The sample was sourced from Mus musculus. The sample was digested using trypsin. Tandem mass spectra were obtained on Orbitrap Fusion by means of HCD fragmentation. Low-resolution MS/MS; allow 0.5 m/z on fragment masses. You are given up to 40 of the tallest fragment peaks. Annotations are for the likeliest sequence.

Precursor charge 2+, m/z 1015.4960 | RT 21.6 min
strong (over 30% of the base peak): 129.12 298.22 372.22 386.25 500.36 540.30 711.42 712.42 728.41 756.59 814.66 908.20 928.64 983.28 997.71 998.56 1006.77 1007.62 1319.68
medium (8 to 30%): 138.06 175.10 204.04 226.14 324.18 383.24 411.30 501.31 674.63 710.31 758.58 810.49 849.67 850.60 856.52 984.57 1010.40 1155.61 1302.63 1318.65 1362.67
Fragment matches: y3 at 372.22; y4 at 500.36; y6 at 728.41; y12 at 1362.67; y16^2+ at 908.20; b8 at 856.52; b12 at 1302.63; y1-18 at 129.12; y6-18 at 710.31; b11-18 at 1155.61; prec-18^2+ at 1006.77
Proposed peptide: KSPLIESTAN(+0.98)MENNQPQK (0.30) / other (0.70)